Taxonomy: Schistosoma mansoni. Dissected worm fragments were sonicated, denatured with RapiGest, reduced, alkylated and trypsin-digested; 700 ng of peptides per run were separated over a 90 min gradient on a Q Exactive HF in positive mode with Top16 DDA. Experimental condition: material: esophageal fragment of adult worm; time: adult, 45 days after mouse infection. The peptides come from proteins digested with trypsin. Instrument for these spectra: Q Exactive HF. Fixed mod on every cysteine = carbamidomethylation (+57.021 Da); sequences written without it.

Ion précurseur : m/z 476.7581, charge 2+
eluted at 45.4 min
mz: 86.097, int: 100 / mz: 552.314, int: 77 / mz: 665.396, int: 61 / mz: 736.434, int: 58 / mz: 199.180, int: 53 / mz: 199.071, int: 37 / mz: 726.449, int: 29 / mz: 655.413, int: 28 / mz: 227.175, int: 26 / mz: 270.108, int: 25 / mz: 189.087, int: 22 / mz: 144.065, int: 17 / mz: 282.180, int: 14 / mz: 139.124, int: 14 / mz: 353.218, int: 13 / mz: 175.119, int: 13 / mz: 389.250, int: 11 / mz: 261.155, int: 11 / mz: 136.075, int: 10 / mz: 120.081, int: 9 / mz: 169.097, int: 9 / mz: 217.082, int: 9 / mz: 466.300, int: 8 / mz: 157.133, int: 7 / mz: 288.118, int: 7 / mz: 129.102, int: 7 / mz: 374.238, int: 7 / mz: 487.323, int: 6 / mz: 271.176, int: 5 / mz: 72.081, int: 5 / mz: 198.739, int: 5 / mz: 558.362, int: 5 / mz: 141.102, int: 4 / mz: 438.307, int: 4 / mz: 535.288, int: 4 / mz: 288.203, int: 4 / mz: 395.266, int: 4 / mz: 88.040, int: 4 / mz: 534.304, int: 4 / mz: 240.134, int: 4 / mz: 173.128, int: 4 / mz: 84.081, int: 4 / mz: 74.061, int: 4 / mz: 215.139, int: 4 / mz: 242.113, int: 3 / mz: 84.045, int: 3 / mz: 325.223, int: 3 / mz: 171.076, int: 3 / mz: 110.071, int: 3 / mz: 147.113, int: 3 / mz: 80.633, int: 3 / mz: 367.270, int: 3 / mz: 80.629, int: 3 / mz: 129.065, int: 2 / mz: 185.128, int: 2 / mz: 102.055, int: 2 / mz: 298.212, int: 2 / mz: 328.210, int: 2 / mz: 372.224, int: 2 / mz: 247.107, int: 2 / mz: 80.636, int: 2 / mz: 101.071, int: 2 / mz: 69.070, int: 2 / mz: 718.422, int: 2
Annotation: {"74.061": "Imm-T", "86.097": "Imm-L/I", "88.040": "a1", "136.075": "Imm-Y", "157.133": "internal-AL-CO", "175.119": "y1", "185.128": "internal-AL", "189.087": "a2", "199.071": "b2-H2O", "215.139": "internal-TL", "217.082": "b2", "270.108": "b3-H2O", "271.176": "y2-NH3", "288.118": "b3", "288.203": "y2", "372.224": "y3-NH3", "389.250": "y3", "534.304": "y4-H2O", "535.288": "y4-NH3", "552.314": "y4", "665.396": "y5", "718.422": "y6-H2O", "736.434": "y6"}
Call: DTALYTLR
Chance of being right: 0.99
Lower-ranked matches: none
Chemical formula: C42H69N11O14; Calculated mass: 951.5025 Da; Precursor mass error: -0.9 ppm; Explained intensity: 59%; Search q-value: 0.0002
Probable second peptide in the scan: IIAPALINK/2 at m/z 476.81, with y1 147.113, b2 227.175, y2 261.155, b3 298.212, y3 374.238, b4 395.266, b5 466.300, y4 487.323, y5 558.362, y6 655.413, y7 726.449